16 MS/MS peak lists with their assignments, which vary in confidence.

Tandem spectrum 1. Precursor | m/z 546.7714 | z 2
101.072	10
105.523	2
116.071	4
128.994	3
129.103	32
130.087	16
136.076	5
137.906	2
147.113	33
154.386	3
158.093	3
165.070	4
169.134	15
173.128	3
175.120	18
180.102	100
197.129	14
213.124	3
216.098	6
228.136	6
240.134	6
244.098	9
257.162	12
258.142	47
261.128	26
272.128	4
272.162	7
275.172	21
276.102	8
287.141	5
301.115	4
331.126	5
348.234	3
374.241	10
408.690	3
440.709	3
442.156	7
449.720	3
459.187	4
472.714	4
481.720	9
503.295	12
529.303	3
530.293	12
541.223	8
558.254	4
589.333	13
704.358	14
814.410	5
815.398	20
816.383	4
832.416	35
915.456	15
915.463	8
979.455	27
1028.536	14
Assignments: 147.113: y1, 275.172: y2, 374.241: y3, 589.333: y5, 704.358: y6, 832.416: y7, 979.455: y8, 261.128: b2, 129.103: y1-H2O, 130.087: y1-NH3, 257.162: y2-H2O, 258.142: y2-NH3, 814.410: y7-H2O, 815.398: y7-NH3, 915.456: y8-CH4SO, 481.720: y8-NH3²⁺, 197.129: b2-CH4SO, 216.098: int. SQ, 228.136: int. QV, 276.102: int. M(ox)Q, 331.126: int. QDS, 459.187: int. QDSQ, 101.072: Imm-Q
Suggested sequence: IM(ox)QDSQVQK
Probability correct: 0.99
Other possibilities: n/a

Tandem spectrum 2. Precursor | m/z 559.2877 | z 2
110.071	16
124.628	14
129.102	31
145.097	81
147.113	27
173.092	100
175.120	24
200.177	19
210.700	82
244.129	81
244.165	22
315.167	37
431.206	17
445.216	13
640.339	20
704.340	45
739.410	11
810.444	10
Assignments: 147.113: y1, 431.206: y3, 704.340: y6, 173.092: b2, 244.129: b3, 315.167: b4, 129.102: y1-H2O, 640.339: y6-CH4SO, 739.410: y7-CH4SO, 810.444: y8-CH4SO, 145.097: a2, 110.071: Imm-H
Suggested sequence: TAAAVSSVHM(ox)K
Probability correct: 0.99
Other possibilities: n/a

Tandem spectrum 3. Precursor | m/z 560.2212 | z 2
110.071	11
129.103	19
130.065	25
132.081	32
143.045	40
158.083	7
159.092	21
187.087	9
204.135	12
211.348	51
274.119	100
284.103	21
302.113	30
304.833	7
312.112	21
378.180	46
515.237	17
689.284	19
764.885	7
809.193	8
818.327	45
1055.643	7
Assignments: 204.135: y2, 378.180: y3, 515.237: y4, 689.284: y5, 818.327: y6, 302.113: b2, 129.103: y1-H2O, 284.103: b2-H2O, 274.119: a2, 312.112: int. C[+71.0371]H, 110.071: Imm-H, 159.092: Imm-W
Suggested sequence: DWEC[+71.0371]HC[+71.0371]GK
Probability correct: 0.90
Other possibilities: n/a

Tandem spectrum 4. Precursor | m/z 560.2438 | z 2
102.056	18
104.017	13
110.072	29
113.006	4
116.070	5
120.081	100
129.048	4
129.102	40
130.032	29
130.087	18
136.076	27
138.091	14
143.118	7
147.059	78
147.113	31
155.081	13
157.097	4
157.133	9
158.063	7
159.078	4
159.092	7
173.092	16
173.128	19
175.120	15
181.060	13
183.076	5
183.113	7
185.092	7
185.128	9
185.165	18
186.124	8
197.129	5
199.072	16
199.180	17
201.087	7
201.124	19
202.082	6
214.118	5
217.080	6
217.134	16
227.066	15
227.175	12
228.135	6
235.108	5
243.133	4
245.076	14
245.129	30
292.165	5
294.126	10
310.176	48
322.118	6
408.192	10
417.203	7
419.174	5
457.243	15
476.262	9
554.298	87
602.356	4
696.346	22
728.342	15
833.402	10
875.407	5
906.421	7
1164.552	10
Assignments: 147.113: y1, 310.176: y2, 457.243: y3, 554.298: y4, 728.342: y5, 875.407: y6, 245.076: b2, 129.102: y1-H2O, 130.087: y1-NH3, 292.165: y2-H2O, 227.066: b2-H2O, 102.056: a1, 217.080: a2, 408.192: int. PFY, 419.174: int. FC[+71.0371]P, 120.081: Imm-F, 136.076: Imm-Y
Suggested sequence: EDFC[+71.0371]PFYK
Probability correct: 0.90
Other possibilities: n/a

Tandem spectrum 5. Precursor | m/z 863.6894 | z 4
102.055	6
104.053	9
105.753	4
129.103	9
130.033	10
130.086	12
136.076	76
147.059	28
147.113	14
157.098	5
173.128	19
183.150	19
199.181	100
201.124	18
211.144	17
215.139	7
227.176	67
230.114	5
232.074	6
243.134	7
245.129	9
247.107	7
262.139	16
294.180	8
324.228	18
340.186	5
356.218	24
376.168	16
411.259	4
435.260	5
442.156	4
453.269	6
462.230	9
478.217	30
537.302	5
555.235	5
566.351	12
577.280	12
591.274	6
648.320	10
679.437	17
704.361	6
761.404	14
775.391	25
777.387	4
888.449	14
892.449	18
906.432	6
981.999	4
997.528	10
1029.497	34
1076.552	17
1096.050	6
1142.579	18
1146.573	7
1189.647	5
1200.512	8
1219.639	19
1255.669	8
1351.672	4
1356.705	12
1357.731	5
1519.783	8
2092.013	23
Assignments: 147.113: y1, 262.139: y2, 478.217: y4, 577.280: y5, 648.320: y6, 761.404: y7, 892.449: y8, 1029.497: y9, 1142.579: y10, 1255.669: y11, 1356.705: y12, 1519.783: y13, 981.999: y17²⁺, 2092.013: y18, 1096.050: y19²⁺, 1146.573: y20²⁺, 227.176: b2, 356.218: b3, 453.269: b4, 566.351: b5, 679.437: b6, 997.528: b9, 129.103: y1-H2O, 130.086: y1-NH3, 435.260: b4-H2O, 199.181: a2, 173.128: int. LS-CO, 183.150: int. PL-CO, 201.124: int. LS, 211.144: int. PL, 215.139: int. TL, 232.074: int. GC[+71.0371], 243.134: int. IE, 245.129: int. ML, 324.228: int. PLL, 340.186: int. IEP, 411.259: int. PLLS, 102.055: Imm-E, 104.053: Imm-M, 136.076: Imm-Y
Suggested sequence: LIEPLLSGC[+71.0371]YTVEDNTLYTLLHMLAVSEDK
Probability correct: 0.90
Other possibilities: n/a

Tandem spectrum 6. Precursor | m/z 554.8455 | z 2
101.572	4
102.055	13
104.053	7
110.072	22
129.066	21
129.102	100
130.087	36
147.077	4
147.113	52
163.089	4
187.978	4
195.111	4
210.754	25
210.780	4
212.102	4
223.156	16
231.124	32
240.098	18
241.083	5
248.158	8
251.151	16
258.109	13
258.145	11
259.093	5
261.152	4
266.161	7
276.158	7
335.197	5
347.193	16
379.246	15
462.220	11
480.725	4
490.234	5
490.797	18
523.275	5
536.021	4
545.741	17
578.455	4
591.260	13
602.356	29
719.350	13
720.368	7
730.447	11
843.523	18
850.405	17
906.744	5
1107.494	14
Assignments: 147.113: y1, 248.158: y2, 335.197: y3, 602.356: y6, 730.447: y7, 843.523: y8, 490.797: y9²⁺, 266.161: b2, 379.246: b3, 129.102: y1-H2O, 130.087: y1-NH3, 258.145: int. GIS, 110.072: Imm-H
Suggested sequence: KHIKPGISTK
Probability correct: 0.99
Other possibilities: n/a

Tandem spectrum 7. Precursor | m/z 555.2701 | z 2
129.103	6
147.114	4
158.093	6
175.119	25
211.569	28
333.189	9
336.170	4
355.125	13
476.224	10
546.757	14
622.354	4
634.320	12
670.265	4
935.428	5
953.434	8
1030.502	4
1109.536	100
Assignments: 175.119: y1, 333.189: y3, 634.320: y6, 953.434: y9, 476.224: b4, 935.428: b9, 158.093: y1-NH3, 546.757: precursor-NH3²⁺, 1109.536: precursor
Suggested sequence: RGFDTAESAR
Probability correct: 0.90
Other possibilities: n/a

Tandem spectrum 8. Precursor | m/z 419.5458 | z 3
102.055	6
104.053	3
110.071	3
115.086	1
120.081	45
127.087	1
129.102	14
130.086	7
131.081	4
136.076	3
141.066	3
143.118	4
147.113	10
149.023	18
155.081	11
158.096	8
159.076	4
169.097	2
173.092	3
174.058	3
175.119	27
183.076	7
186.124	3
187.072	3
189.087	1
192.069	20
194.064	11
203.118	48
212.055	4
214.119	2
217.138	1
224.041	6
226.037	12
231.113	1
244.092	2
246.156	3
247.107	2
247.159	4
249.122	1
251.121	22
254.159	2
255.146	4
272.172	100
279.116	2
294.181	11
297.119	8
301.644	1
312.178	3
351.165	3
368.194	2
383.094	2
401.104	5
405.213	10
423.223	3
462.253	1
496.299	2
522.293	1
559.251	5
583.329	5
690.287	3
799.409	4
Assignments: 175.119: y1, 312.178: y2, 496.299: y4, 583.329: y5, 799.409: y7, 159.076: b2, 141.066: b2-H2O, 131.081: a2, 102.055: Imm-E, 110.071: Imm-H
Suggested sequence: TGEGLSESAIHR
Probability correct: 0.90
Other possibilities: n/a

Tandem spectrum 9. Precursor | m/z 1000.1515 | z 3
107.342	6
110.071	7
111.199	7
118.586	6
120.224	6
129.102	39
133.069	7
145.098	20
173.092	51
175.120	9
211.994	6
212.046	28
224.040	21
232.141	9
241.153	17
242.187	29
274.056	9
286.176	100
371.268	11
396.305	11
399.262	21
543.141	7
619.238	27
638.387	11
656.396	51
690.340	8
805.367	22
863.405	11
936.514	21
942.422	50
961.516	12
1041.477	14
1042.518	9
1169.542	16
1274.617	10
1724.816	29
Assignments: 175.120: y1, 232.141: y2, 690.340: y6, 805.367: y7, 942.422: y8, 1041.477: y9, 1169.542: y10, 1724.816: y16, 173.092: b2, 286.176: b3, 399.262: b4, 656.396: b6, 1274.617: b11, 638.387: b6-H2O, 145.098: a2, 242.187: int. LK, 619.238: int. PYQDD, 110.071: Imm-H
Suggested sequence: TALLKEPYQDDPSTNGVQVHDDETLGR
Probability correct: 0.90
Other possibilities: n/a

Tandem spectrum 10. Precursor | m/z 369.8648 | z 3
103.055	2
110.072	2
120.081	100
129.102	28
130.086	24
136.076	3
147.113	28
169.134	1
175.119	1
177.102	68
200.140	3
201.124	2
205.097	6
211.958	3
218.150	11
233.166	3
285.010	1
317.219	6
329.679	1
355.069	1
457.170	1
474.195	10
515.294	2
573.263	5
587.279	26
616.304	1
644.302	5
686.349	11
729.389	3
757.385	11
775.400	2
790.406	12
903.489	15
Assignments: 147.113: y1, 218.150: y2, 317.219: y3, 790.406: y7, 903.489: y8, 205.097: b2, 129.102: y1-H2O, 130.086: y1-NH3, 200.140: y2-H2O, 201.124: y2-NH3, 686.349: y6-NH3, 177.102: a2, 474.195: int. SRDD, 120.081: Imm-F
Suggested sequence: GFISRDDVAK
Probability correct: 0.99
Other possibilities: n/a

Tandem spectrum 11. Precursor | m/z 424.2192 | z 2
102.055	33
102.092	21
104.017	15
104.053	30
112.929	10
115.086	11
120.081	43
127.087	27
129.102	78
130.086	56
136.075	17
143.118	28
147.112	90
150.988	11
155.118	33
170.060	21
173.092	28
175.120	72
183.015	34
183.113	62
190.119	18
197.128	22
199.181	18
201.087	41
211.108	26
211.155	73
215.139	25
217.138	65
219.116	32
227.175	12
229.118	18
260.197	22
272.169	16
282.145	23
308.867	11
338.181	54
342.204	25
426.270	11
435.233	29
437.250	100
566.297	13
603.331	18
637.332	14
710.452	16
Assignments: 175.120: y1, 338.181: y2, 437.250: y3, 566.297: y4, 637.332: y5, 211.108: b2, 282.145: b3, 183.113: a2, 102.055: Imm-E, 136.075: Imm-Y
Suggested sequence: (pyro)-QVAEVYR
Probability correct: 0.98
Other possibilities: n/a

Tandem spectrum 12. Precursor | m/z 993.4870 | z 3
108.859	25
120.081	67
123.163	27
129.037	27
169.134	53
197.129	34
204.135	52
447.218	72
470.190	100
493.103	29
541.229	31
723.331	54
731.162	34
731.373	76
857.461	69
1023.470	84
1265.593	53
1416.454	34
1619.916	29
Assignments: 204.135: y2, 447.218: y4, 723.331: y6, 1023.470: y9, 1265.593: y11, 731.373: b7, 197.129: b2-CH4SO, 120.081: Imm-F
Suggested sequence: IM(ox)TGAQIPEGADAVVMIELTQAFEENGK
Probability correct: 0.55
Other possibilities: n/a

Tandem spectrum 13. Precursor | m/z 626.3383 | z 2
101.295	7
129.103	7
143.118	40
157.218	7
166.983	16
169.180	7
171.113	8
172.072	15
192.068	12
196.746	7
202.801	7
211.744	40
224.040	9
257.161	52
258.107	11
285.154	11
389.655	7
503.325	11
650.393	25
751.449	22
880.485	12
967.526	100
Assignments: 503.325: y4, 650.393: y5, 751.449: y6, 880.485: y7, 967.526: y8, 172.072: b3, 285.154: b4, 129.103: y1-H2O, 257.161: a4, 143.118: int. GI-CO, 171.113: int. GI
Suggested sequence: GGGISETFTVRK
Probability correct: 0.99
Other possibilities: n/a

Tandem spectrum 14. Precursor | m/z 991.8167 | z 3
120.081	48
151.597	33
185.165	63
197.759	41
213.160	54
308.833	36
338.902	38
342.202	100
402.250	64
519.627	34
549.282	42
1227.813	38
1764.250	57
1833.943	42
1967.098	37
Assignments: 402.250: y3, 549.282: y4, 213.160: b2, 342.202: b3, 185.165: a2, 120.081: Imm-F
Suggested sequence: LVEVQQTSAMLTTFNEVDM(ox)TAVM(ox)NLR
Probability correct: 0.45
Other possibilities: LVEVQQTSAM(ox)LTTFNEVDMTAVM(ox)NLR - 0.10
The fragments leave the site open.

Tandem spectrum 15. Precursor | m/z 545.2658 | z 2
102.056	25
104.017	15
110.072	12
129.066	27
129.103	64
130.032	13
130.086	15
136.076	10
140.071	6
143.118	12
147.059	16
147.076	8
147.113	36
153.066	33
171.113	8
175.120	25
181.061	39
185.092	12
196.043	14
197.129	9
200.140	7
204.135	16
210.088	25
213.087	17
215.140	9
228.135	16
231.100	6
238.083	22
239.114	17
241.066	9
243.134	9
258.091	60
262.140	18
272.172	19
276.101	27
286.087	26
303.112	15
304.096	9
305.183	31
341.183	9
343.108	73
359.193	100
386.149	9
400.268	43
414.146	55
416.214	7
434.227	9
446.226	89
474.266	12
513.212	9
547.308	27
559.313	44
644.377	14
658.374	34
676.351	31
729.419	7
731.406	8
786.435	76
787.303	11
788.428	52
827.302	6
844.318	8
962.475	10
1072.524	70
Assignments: 147.113: y1, 262.140: y2, 359.193: y3, 446.226: y4, 559.313: y5, 658.374: y6, 729.419: y7, 786.435: y8, 304.096: b2, 129.103: y1-H2O, 130.086: y1-NH3, 341.183: y3-H2O, 286.087: b2-H2O, 343.108: b3-H2O, 414.146: b4-H2O, 513.212: b5-H2O, 102.056: a1, 276.101: a2, 129.066: int. GA, 143.118: int. AV-CO, 171.113: int. AV, 185.092: int. SP, 213.087: int. PD, 228.135: int. GAV, 303.112: int. C[+71.0371]GA
Suggested sequence: EC[+71.0371]GAVISPDK
Probability correct: 0.90
Other possibilities: n/a

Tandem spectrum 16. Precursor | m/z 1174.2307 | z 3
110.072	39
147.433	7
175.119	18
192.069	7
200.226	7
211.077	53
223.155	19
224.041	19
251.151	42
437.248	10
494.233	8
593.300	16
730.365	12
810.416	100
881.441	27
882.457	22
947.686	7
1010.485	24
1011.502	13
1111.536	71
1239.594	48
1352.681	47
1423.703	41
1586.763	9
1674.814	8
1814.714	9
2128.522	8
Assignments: 175.119: y1, 437.248: y3, 810.416: y6, 881.441: y7, 1010.485: y8, 1111.536: y9, 1239.594: y10, 1352.681: y11, 1423.703: y12, 1586.763: y13, 251.151: b2, 494.233: b5, 593.300: b6, 730.365: b7, 223.155: a2, 110.072: Imm-H
Suggested sequence: HLGADVHFENNEVTVNASYALQTEAPFEYVR
Probability correct: 0.90
Other possibilities: n/a

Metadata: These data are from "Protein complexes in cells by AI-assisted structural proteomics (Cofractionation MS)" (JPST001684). Organism(s): Bacillus subtilis subsp. subtilis str. 168. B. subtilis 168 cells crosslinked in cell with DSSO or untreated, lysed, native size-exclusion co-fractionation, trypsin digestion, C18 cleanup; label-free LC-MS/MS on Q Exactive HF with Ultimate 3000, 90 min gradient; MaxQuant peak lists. The peptides result from digestion with trypsin.